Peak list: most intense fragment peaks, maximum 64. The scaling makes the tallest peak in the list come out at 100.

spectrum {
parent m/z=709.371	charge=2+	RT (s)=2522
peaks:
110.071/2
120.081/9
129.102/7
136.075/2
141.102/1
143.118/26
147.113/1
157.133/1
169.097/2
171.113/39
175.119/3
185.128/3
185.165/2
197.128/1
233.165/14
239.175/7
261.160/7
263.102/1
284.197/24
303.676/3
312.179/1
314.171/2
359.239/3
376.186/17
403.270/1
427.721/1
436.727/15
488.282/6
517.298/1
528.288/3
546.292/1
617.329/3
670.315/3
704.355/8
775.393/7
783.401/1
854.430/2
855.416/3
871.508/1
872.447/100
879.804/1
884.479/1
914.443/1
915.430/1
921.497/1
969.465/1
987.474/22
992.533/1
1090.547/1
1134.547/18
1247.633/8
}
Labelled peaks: y3+ at 359.239 | y4+ at 488.282 | y5+ at 617.329 | y6+ at 704.355 | y7+ at 775.393 | y8+ at 872.447 | y8++ at 436.727 | y9+ at 987.474 | y10+ at 1134.547 | y11+ at 1247.633 | b2+ at 171.113 | b3+ at 284.197 | b5+ at 546.292 | y2-H2O+ at 185.128 | y8-H2O+ at 854.430 | y8-NH3+ at 855.416 | y8-H2O++ at 427.721 | y9-H2O+ at 969.465 | b8-H2O+ at 783.401 | a2+ at 143.118 | int(PA-CO) at 141.102 | int(PA) at 169.097 | int(LF-CO) at 233.165 | int(LF) at 261.160 | int(FD) at 263.102 | int(LFD) at 376.186 | int(PASEER) at 670.315 | F immonium at 120.081
Best candidate: AVLFDPASEERIA (99%)
Modified residues: none
Elemental formula: C63H100N16O21
Theoretical neutral mass: 1416.7249 Da
Share of listed intensity explained: 88%
Cleavages seen: 9 of 12
Neutral mass: 1416.727 Da
Residues whose order the peaks leave open: A1-V2, R11-A13

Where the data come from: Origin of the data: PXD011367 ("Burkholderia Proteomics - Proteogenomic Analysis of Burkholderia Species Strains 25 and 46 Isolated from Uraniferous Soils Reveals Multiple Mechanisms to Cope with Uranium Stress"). Sample species: Burkholderia sp. H5.7(2011). Experimental condition: strain: SRS-46; genome: SAMN08567954; material: cells; treatment: uranyl nitrate; dose: 1000 µM uranium; time: 1 day; medium: 4 M medium with 0.04% yeast extract. The peptides result from digestion with trypsin. The experiment used Q Exactive as its mass spectrometer.